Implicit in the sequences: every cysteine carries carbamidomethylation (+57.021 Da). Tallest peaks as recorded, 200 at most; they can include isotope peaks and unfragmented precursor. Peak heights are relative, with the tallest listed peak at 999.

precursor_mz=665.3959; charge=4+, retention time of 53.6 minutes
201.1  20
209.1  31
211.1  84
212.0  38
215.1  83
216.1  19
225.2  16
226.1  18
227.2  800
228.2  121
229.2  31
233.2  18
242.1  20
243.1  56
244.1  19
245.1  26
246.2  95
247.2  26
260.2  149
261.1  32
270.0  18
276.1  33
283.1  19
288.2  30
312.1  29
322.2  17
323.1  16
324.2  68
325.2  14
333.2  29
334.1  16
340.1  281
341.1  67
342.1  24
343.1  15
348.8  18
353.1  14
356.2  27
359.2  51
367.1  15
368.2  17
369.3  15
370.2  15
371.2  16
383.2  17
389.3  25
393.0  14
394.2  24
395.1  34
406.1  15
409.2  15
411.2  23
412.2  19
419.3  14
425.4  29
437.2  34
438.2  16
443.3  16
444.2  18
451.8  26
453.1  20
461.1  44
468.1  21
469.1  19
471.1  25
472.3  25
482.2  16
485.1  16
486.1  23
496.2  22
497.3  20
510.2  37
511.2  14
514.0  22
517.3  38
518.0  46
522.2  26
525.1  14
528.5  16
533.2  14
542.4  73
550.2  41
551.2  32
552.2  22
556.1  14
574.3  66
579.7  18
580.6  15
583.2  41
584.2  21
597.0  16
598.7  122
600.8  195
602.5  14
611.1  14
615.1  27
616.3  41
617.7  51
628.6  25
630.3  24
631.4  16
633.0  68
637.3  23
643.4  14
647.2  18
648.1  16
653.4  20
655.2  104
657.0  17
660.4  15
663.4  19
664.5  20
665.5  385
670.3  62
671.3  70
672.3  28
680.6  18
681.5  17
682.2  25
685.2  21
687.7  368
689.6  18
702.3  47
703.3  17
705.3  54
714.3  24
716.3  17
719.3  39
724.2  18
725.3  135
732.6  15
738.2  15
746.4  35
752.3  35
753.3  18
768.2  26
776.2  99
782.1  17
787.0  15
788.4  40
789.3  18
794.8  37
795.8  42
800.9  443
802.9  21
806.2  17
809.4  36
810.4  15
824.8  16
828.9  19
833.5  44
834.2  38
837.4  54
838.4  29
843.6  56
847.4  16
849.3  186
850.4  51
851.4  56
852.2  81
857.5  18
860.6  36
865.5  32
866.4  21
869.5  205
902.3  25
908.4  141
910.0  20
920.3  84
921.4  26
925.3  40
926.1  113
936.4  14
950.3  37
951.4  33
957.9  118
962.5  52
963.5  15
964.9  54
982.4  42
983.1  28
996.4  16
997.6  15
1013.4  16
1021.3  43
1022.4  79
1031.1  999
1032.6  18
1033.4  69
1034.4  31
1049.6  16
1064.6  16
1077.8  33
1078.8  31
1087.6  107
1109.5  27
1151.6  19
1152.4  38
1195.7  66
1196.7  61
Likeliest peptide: MKPEIPLLADNKIPIRDELLLVK
How sure: very high
Elemental formula: C122H212N30O33S
Theoretical neutral mass: 2657.5554 Da
Share of listed intensity explained: 23%
Backbone bonds with an ion: 10 of 22
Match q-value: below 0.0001
Protein: Uncharacterized protein YxbD (yxbD, P46328)
Residues: 134-156
Species: Bacillus subtilis
Neutral mass: 2657.554 Da
Order taken from the database: M1-K2, P3-E4, P6-L7, A9-D10, N11-I13, P14-L19, V22-K23
Interpreted peaks:
- y2, 246.2
- y3, 359.2
- y4, 472.3
- y10, 1195.7
- y10++, 598.7
- y13++, 776.2
- y15++, 869.5
- y18+++, 687.7
- y19++, 1087.6
- y19+++, 725.3
- y21+++, 800.9
- b2, 260.2
- b7, 809.4
- b3-NH3, 340.1
- y11++ or y17+++, 655.2
- b7 iso1, 810.4
- y10 iso1, 1196.7

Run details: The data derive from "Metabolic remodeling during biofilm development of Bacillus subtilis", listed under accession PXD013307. The biological material was derived from Bacillus subtilis subsp. subtilis NCIB 3610 = ATCC 6051 = DSM 10. The sample: strain: NCIB 3610; material: pellicle biofilm cells; time: 28 h. Enzymatic digestion was performed using trypsin. For these spectra the fragmentation method was HCD. MS2 resolution: low (0.5 m/z tolerance).